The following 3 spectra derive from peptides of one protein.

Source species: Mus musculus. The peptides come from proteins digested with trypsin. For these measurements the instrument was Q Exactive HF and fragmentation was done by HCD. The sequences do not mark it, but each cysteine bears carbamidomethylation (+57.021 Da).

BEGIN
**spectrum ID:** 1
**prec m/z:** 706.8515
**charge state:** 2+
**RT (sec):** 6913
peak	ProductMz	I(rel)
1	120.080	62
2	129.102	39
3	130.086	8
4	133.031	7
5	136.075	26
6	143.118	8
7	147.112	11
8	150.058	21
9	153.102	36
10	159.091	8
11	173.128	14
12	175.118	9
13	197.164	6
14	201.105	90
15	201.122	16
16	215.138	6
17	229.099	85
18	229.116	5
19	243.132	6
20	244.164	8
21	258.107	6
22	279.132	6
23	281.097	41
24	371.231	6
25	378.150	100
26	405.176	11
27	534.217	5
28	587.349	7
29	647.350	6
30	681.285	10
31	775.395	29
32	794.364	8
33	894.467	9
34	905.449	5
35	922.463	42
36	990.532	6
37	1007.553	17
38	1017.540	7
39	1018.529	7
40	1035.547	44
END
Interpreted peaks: 120.08 [immonium F], 150.06 [y1+], 201.11 [int(PM-CO)], 215.14 [int(IE-CO)], 229.10 [int(PM)], 243.13 [int(IE)], 258.11 [int(EQ)], 281.10 [y2+], 371.23 [b3+], 378.15 [y3+], 405.18 [int(FEQ)], 534.22 [int(EFEQ)], 775.40 [b6+], 894.47 [a7+], 922.46 [b7+], 1007.55 [a8+], 1017.54 [b8-H2O+], 1018.53 [b8-NH3+], 1035.55 [b8+]
Likeliest peptide: KIEFEQFLPMM
Estimated probability: 99%

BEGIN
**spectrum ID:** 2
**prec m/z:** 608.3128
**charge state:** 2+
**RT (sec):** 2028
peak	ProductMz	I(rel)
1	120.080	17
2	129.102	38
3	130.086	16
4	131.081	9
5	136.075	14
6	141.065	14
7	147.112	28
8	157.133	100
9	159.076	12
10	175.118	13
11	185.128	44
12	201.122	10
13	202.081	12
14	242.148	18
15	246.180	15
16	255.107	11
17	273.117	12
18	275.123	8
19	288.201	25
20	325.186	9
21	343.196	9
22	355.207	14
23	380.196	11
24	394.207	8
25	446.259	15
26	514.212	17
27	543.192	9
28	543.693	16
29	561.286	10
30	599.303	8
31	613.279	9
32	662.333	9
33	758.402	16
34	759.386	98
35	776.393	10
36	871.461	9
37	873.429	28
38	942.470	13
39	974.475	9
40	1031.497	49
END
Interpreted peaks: 129.10 [y1-H2O+], 130.09 [y1-NH3+], 131.08 [int(GT-CO)], 141.07 [int(GT-H2O)], 147.11 [y1+], 157.13 [a2+], 159.08 [int(GT)], 185.13 [b2+], 242.15 [b3+], 246.18 [y2+], 255.11 [int(GTN-H2O)], 273.12 [int(GTN)], 325.19 [b4-H2O+], 343.20 [b4+], 380.20 [y7++], 446.26 [y4+], 514.21 [int(PTN[Deamidated]AE)], 561.29 [y5+], 599.30 [prec-H2O++], 613.28 [int(PTN[Deamidated]AEV)], 662.33 [y6+], 759.39 [y7+], 873.43 [y8+], 974.48 [y9+], 1031.50 [y10+]
Likeliest peptide: ALGTNPTN[Deamidated]AEVK
Estimated probability: 99%

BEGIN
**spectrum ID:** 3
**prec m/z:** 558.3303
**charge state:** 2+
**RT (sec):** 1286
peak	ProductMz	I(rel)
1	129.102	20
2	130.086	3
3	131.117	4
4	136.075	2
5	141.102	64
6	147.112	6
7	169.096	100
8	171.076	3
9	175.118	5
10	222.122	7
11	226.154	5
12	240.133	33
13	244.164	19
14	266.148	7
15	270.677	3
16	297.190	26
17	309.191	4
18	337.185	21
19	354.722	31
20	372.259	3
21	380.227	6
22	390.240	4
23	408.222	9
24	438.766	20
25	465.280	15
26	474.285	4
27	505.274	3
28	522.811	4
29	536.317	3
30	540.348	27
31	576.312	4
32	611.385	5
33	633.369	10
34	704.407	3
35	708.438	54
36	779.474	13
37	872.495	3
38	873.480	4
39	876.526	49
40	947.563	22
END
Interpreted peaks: 129.10 [y1-H2O+], 130.09 [y1-NH3+], 141.10 [a2+], 147.11 [y1+], 169.10 [b2+], 222.12 [b3-H2O+], 226.15 [y2-H2O+], 240.13 [b3+], 244.16 [y2+], 266.15 [int(PAP)], 297.19 [int(PAK)], 309.19 [a4+], 337.19 [b4+], 354.72 [y7++], 372.26 [y3+], 380.23 [a5+], 390.24 [y8++], 408.22 [b5+], 438.77 [y9++], 465.28 [int(PAPAK)], 474.29 [y10++], 505.27 [b6+], 522.81 [y11++], 540.35 [y5+], 576.31 [b7+], 611.39 [y6+], 708.44 [y7+], 779.47 [y8+], 872.50 [b10+], 876.53 [y9+], 947.56 [y10+]
Likeliest peptide: APAPAPAPAKPK
Estimated probability: 99%

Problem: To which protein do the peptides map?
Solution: Myosin light chain 1/3, skeletal muscle isoform (Myl1, P05977).

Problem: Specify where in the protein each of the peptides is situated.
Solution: APAPAPAPAKPK (17-28), ALGTNPTNAEVK (75-86), KIEFEQFLPMM (101-111).

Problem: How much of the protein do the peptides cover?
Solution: Of 188 residues, they cover 35 (19%).